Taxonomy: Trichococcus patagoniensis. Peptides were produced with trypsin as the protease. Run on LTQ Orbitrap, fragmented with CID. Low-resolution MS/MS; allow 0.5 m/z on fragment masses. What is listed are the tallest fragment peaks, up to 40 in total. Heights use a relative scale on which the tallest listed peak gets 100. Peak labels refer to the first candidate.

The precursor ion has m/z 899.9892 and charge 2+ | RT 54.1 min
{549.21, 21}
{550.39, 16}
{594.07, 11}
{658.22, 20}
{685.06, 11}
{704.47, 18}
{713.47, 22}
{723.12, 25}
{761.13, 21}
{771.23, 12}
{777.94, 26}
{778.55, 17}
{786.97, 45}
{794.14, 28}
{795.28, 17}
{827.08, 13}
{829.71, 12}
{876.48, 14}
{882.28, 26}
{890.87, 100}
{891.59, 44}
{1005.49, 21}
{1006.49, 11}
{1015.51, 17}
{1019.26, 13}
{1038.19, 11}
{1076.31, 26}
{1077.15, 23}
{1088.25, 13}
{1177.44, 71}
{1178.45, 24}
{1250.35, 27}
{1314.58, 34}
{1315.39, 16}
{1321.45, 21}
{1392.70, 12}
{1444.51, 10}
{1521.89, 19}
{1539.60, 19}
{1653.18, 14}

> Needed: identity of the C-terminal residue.
That is lysine (K).

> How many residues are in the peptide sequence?
Its length is 16 residues.

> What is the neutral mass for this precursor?
Mass (neutral) 1797.964 Da, computed as (m/z − 1.00728) × 2.

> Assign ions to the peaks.
549.21	y5
594.07	a5
723.12	b6
761.13	y7
777.94	y14-H2O^2
786.97	y14^2
794.14	b7
795.28	b7+i
876.48	y8
890.87	precursor-H2O^2
891.59	precursor-NH3^2
1005.49	y9
1006.49	y9+i
1038.19	b9
1076.31	y10
1177.44	y11
1178.45	y11+i
1250.35	b11
1314.58	y12
1315.39	y12+i
1321.45	b12
1392.70	b13
1539.60	b14

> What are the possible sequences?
{"LLEEHTAEDLVAAFLK": "99%"}

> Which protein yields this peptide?
DEAD-box ATP-dependent RNA helicase CshA (cshA, A0A2T5IF61), residues 404 to 419.

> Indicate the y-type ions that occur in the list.
y5, y7, y8, y9, y10, y11, y12 and y14.

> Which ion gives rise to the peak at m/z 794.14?
mz=794.14; ion=b7; description=the first 7 residues (LLEEHTA), charge 1+

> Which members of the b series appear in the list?
b6, b7, b9, b11, b12, b13 and b14.